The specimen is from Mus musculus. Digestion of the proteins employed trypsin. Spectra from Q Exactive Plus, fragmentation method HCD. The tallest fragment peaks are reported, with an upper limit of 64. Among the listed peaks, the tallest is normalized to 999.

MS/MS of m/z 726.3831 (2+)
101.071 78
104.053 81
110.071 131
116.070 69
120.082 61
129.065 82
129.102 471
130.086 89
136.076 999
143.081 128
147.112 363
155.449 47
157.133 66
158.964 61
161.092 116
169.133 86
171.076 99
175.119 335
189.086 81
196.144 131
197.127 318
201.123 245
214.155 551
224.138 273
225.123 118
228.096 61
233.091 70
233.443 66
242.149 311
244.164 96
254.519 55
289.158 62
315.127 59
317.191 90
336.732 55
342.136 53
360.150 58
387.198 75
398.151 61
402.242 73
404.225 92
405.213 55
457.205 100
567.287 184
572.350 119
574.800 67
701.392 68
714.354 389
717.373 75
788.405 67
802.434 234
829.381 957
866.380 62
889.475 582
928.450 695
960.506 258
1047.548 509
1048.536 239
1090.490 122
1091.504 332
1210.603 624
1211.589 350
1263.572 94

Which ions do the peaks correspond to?
  136.076 imm(Y)
  1210.603 y11
  889.475 y8
  214.155 a2
  1047.548 y10
  175.119 y1
  242.149 b2
  224.138 b2-H2O
  960.506 y9
  802.434 y7
  572.350 y5
  225.123 b2-NH3
  161.092 int ST-CO
  171.076 int ST-H2O
  189.086 int ST
  101.071 a1
  387.198 b3-H2O
  717.373 prec-H2O(2+)
  402.242 y3
  701.392 y6
  289.158 y2
  405.213 b3

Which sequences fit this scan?
QLYSASTEGLLNR - 90%

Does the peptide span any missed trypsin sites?
No.

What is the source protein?
Inactive dipeptidyl peptidase 10 (Dpp10, Q6NXK7), residues 452 to 464.

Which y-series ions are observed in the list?
y1, y2, y3, y5, y6, y7, y8, y9, y10 and y11.

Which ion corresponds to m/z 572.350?
The m/z 572.350 peak is y5, meaning the last 5 residues (GLLNR), charge 1+.